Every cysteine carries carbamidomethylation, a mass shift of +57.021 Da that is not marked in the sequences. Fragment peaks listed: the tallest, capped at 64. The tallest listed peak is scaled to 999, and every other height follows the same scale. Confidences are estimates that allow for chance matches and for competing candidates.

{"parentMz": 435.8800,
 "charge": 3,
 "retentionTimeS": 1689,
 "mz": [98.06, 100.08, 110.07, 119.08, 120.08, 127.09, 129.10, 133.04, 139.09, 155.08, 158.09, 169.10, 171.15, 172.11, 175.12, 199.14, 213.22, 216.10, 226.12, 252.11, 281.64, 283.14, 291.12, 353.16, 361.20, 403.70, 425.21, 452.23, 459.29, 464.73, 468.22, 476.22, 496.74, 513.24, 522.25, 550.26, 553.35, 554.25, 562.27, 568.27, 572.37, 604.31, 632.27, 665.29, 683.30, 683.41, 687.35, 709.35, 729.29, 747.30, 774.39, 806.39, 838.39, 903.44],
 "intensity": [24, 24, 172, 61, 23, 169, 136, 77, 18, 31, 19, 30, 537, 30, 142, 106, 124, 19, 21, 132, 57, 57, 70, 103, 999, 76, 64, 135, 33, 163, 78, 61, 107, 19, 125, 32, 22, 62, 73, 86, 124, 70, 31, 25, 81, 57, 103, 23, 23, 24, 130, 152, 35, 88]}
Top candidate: VVDGPSM[+15.9949]KDWR
Probability: 99%
Modified residues: oxidation on M7
Elemental formula: C56H88N16O18S
Theoretical neutral mass: 1304.6183 Da
Precursor error: -0.1 ppm
Intensity explained: 52%
Backbone bonds with an ion: 7 of 10
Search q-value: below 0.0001
Taxon: Dreissena polymorpha
Fragment ions:
* 127.09 = internal-GP-CO
* 155.08 = internal-GP
* 158.09 = y1-NH3+
* 171.15 = a2+
* 175.12 = y1+
* 199.14 = b2+
* 361.20 = y2+
* 464.73 = y8-CH4SO++
* 468.22 = y7++
* 476.22 = y3+
* 496.74 = y8++
* 522.25 = y9-CH4SO++
* 554.25 = y9++
* 774.39 = y6-CH4SO+
* 838.39 = y6+

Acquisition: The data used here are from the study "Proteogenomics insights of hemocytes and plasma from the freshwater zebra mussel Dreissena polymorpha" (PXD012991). The sample derives from Dreissena polymorpha. Digested with trypsin. Instrument | Q Exactive.